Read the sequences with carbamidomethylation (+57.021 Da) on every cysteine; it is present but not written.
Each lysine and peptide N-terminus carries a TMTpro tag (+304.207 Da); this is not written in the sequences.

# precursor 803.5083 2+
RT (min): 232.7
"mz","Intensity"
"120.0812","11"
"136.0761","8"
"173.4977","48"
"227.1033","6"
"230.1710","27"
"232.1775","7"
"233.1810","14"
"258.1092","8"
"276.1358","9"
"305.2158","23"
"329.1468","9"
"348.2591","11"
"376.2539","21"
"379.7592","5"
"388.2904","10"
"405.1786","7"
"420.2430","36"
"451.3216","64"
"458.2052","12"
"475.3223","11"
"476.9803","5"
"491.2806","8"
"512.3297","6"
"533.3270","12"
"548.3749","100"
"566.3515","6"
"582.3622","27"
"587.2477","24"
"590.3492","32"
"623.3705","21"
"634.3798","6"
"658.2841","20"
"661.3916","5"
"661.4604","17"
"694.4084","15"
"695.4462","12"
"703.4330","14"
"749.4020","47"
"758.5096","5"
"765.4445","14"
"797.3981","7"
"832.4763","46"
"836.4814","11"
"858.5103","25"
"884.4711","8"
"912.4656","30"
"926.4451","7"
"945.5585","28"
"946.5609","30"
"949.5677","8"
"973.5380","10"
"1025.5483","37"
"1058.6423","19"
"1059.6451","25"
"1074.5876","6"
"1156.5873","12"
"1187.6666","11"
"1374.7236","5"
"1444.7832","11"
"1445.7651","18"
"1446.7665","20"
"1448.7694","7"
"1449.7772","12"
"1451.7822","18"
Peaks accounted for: 451.3216: y1 +K, 548.3749: y2 +P, 661.4604: y3 +L, 566.3515: y7^2, 376.2539: b1 +A, 475.3223: b2 +V, 590.3492: b3 +D, 703.4330: b4 +L, 832.4763: b5 +Q[+0.9840], 945.5585: b6 +I, 1058.6423: b7 +L, 348.2591: a1, 305.2158: whole tag, 946.5609: b6 iso1, 1059.6451: b7 iso1
Top candidate: AVDLQ[+0.9840]ILPK (very high, 99%)
Modified residues: deamidation on Q5; Monoisotopic mass: 1604.9998 Da; Precursor mass error: +1.4 ppm; Bonds covered: 8 of 8; Source protein: Large ribosomal subunit protein eL6 (Rpl6, P47911); Species: Mus musculus; Observed mass: 1605.002 Da; Residues the ladder does not order: none

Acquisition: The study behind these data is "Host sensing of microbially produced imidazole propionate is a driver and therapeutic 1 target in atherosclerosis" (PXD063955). Organism: Mus musculus. The protein sample was treated with trypsin for digestion. Peptides were fragmented with HCD and the spectra were recorded on Orbitrap Fusion.